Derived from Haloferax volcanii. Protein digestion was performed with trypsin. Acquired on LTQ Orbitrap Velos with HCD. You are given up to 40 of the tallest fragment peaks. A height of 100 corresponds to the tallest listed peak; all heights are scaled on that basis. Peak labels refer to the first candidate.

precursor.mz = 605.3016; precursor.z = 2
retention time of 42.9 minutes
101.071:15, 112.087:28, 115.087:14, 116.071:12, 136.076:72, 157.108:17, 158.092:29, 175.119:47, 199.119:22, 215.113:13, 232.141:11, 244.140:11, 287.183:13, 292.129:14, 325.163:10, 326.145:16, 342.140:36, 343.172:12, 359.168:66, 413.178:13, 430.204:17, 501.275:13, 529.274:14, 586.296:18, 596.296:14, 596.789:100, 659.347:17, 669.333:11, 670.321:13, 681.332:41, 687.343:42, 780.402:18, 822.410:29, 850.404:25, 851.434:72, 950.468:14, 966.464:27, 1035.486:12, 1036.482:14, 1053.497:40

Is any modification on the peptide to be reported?
No, nothing to report.

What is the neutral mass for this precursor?
It is 1208.589 Da, since (m/z − 1.00728) × 2 gives that value.

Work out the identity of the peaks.
175.119 is y1 +R, 232.141 is y2 +G, 681.332 is y6, 780.402 is y7 +V, 851.434 is y8 +A, 966.464 is y9 +D, 1053.497 is y10 +S, 244.140 is b2 +RS, 359.168 is b3 +D, 430.204 is b4 +A, 529.274 is b5 +V, 586.296 is b6 +G, 687.343 is b7 +T, 850.404 is b8 +Y, 1035.486 is b10 +QG, 157.108 is y1-18, 158.092 is y1-17, 215.113 is y2-17, 343.172 is y3-17, 342.140 is b3-17, 413.178 is b4-17, 669.333 is b7-18, 670.321 is b7-17, 501.275 is a5, 659.347 is a7, 822.410 is a8, 596.296 is prec-18(2+), 596.789 is prec-17(2+), 292.129 is internal YQ, 101.071 is Q immonium, 112.087 is R-17 immonium, 136.076 is Y immonium, 1036.482 is b10+i

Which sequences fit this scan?
RSDAVGTYQGR [99%]

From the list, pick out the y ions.
y1, y2, y6, y7, y8, y9 and y10.

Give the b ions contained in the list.
b2, b3, b4, b5, b6, b7, b8 and b10.

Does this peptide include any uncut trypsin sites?
Uncut after R1; total 1.